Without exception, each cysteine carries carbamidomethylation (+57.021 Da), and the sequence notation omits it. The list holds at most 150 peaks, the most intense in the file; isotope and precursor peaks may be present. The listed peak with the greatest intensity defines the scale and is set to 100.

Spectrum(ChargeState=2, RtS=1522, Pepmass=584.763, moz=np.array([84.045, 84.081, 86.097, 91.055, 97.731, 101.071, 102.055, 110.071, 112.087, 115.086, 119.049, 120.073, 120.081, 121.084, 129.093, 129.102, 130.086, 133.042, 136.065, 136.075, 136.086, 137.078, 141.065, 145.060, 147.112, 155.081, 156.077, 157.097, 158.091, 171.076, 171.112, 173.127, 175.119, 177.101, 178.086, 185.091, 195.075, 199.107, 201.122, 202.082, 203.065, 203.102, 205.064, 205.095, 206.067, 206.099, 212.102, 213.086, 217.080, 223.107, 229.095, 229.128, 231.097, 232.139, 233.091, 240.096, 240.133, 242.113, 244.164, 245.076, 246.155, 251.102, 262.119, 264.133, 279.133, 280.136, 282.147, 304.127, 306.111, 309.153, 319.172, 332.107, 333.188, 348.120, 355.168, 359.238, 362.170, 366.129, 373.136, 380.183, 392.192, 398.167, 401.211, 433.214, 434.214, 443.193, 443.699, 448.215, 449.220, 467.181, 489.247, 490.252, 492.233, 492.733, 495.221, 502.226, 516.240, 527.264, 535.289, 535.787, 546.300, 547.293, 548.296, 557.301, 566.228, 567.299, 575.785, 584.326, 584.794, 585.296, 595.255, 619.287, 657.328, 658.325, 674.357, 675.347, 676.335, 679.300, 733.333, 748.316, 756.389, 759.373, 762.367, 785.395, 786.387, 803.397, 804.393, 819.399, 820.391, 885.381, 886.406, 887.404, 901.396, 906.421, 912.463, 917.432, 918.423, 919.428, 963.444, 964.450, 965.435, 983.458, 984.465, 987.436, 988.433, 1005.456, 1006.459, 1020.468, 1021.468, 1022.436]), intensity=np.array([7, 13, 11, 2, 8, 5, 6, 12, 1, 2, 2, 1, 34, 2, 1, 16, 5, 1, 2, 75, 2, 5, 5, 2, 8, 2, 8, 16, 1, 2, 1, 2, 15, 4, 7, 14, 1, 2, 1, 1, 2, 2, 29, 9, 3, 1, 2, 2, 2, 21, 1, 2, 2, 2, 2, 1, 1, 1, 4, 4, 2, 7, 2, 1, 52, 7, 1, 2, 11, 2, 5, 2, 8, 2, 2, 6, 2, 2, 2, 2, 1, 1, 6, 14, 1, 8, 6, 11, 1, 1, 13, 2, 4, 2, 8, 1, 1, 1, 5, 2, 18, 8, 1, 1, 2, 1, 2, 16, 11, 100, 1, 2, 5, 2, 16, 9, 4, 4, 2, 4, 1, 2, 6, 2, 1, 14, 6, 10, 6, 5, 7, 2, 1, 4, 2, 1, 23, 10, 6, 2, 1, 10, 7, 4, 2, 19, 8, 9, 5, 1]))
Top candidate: YSDEQLNSGR, probability 99%
Modified residues: none; Elemental formula: C47H73N15O20; Calculated monoisotopic mass: 1167.5156 Da; Backbone bonds with an ion: 9 of 9; Species: Mus musculus; Measured neutral mass: 1167.511 Da; Stretches of unproven order: none
Fragment assignments: y(1) at 175.12 | y(2) at 232.14 | y(3) at 319.17 | y(4) at 433.21 | y(5) at 546.30 | y(6) at 674.36 | y(7) at 803.40 | y(8) at 918.42 | y(9) at 1005.46 | b(2) at 251.10 | b(3) at 366.13 | y(1)-NH3 at 158.09 | y(6)-NH3 at 657.33 | y(7)-H2O at 785.40 | y(8)-NH3 at 901.40 | b(2)-H2O at 233.09 | b(3)-H2O at 348.12 | a(2) at 223.11 | int(SDE) at 332.11 | int(DEQ) at 373.14 | imm(E-H2O) at 84.05 | imm(L/I) at 86.10 | imm(Q) at 101.07 | imm(E) at 102.06 | imm(R-NH3) at 112.09 | imm(Y) at 136.08 | imm(Y) isotope at 137.08 | y(4) isotope at 434.21 | y(8) isotope at 919.43 | y(9) isotope at 1006.46
Probably co-isolated: FGGSGSQVDSAR, charge 2, m/z 584.27; its peaks: b(2) at 205.10 | y(2) at 246.16 | b(3) at 262.12 | y(3) at 333.19 | y(4) at 448.22 | y(8) at 819.40 | y(9) at 906.42 | y(10) at 963.44 | y(11) at 1020.47

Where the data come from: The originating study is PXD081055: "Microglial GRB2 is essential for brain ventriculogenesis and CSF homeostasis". Organism(s): Mus musculus. The sample: material: whole brain; genotype: microglia-specific Grb2 knockout (Cx3cr1-Cre Grb2 fl/fl); health: hydrocephalus. The digest was prepared with trypsin. These are HCD spectra acquired on Q Exactive Plus.